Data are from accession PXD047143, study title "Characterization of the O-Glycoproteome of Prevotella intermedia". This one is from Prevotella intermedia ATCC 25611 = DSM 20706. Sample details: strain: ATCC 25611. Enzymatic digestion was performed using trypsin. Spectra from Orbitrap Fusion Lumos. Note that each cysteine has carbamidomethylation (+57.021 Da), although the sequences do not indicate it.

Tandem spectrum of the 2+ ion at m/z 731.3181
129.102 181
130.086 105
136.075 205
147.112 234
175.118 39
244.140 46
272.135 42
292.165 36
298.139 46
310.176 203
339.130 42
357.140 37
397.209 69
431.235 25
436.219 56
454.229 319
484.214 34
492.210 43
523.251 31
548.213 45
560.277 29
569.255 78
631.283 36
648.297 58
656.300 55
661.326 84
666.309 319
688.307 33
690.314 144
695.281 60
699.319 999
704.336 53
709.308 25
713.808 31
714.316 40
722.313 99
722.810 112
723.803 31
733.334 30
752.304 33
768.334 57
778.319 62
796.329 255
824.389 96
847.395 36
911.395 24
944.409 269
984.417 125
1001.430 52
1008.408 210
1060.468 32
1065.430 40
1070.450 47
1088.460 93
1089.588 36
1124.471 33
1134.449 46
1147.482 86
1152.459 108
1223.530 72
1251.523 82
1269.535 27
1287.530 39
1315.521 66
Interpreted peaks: [(129.10, "y1-H2O"), (130.09, "y1-NH3"), (136.08, "immonium Y"), (147.11, "y1"), (244.14, "a2"), (272.14, "b2"), (292.17, "y2-H2O"), (310.18, "y2"), (357.14, "PDGS internal"), (397.21, "y3"), (436.22, "y4-H2O"), (454.23, "y4"), (484.21, "b4-CH4SO"), (548.21, "b4"), (569.26, "y5"), (631.28, "b5-CH4SO"), (648.30, "y6-H2O"), (666.31, "y6"), (695.28, "b5"), (699.32, "p-CH4SO²⁺"), (722.31, "p-H2O²⁺"), (722.81, "p-NH3²⁺"), (768.33, "a6"), (778.32, "b6-H2O"), (796.33, "b6"), (944.41, "b8-CH4SO"), (1001.43, "b9-CH4SO"), (1008.41, "b8"), (1065.43, "b9"), (1088.46, "b10-CH4SO"), (1124.47, "a10"), (1134.45, "b10-H2O"), (1152.46, "b10"), (1251.52, "b11-CH4SO"), (1287.53, "y11-H2O"), (1315.52, "b11")]
Candidate: RDM(+15.99)EFTPDGSYK
P(correct): 0.99
Mods: oxidation on M3
Calculated monoisotopic mass: 1460.6242 Da
Precursor error: -1.7 ppm
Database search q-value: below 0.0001
Protein: Nuclease (nucA, A0A140JTF2)
Position in protein: 56-67
Neutral mass: 1460.622 Da
Order not shown by the fragments: R1-D2, M3-E4
Probable co-eluting peptide: VSEYCYTEQQR, charge 2, m/z 731.82; its peaks: y1 175.12, y3 431.24, y4 560.28, y5 661.33, y6 824.39, y7 984.42, y8 1147.48